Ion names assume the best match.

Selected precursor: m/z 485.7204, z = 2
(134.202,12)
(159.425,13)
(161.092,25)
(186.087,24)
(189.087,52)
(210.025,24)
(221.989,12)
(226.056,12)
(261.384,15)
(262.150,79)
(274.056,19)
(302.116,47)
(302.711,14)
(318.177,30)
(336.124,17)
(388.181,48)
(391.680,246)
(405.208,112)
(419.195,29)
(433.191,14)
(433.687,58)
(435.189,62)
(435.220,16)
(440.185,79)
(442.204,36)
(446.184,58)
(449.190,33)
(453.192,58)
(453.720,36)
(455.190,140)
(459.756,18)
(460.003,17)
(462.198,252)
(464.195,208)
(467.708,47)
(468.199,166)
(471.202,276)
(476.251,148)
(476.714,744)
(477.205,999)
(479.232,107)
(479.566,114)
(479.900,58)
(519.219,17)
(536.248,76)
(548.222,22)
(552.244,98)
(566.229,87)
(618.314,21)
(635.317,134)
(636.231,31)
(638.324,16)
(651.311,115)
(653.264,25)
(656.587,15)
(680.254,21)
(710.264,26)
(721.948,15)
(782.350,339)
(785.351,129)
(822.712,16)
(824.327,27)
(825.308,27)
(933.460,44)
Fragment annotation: 318.177 = y3 +GNK; 405.208 = y4 +S; 536.248 = y5 +M; 635.317 = y6 +V; 782.350 = y7 +M(ox); 391.680 = y7^2; 442.204 = y8^2 +T; 189.087 = b2 +ST; 336.124 = b3 +M(ox); 435.189 = b4 +V; 566.229 = b5 +M; 653.264 = b6 +S; 824.327 = b8 +GN; 388.181 = y4-NH3; 519.219 = y5-NH3; 433.687 = y8-NH3^2; 548.222 = b5-H2O; 161.092 = a2; 453.720 = p-CH4SO^2; 476.714 = p-H2O^2; 477.205 = p-NH3^2
Ranking:
* STM(ox)VMSGNK (favoured, 70%)
* STMVM(ox)SGNK (outside chance, 25%)
Source protein: Glyceraldehyde-3-phosphate dehydrogenase 2 (gapA2, P64180) | Neutral mass: 969.426 Da

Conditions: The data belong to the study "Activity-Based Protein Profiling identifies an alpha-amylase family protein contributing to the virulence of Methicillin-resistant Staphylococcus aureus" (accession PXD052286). Sample: Staphylococcus aureus. The sample: strain: USA300 JE2; material: cells; medium: tryptic soy agar with 100 mM MgCl2; time: 24 h growth; extract: streptavidin enrichment of probe-labelled proteins. Protease: trypsin. Instrument = LTQ Orbitrap; fragmentation = CID.